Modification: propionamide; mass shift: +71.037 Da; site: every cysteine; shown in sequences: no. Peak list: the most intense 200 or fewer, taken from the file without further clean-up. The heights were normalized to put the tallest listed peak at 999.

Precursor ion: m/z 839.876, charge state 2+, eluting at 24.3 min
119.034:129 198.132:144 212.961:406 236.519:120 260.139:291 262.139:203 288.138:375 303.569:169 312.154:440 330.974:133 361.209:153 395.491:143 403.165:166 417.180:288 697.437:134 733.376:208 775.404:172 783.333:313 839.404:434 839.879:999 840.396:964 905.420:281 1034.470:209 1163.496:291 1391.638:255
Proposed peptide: LCEVEEGDKEDVDK [0.99]
Elemental formula: C68H111N17O30S; Intensity explained: 54%; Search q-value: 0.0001; Observed mass: 1677.737 Da; Residues the ladder does not order: G7-D8, K9-D11, D13-K14
Annotated peaks: 839.879 is prec++, 288.138 is b2, 783.333 is y13++, 1163.496 is y10, 260.139 is a2, 417.180 is b3, 905.420 is y8, 1391.638 is y12, 1034.470 is y9, 733.376 is y6, 262.139 is y2, 403.165 is int CEV, 361.209 is y3

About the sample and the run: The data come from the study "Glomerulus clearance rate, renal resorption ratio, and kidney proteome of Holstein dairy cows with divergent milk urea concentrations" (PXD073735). The biological material was derived from Bos taurus. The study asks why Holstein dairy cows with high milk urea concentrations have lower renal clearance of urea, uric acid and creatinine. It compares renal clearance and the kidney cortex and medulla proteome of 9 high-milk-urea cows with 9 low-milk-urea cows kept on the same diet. The enzyme used for digestion was trypsin. The instrument in this experiment was Q Exactive HF.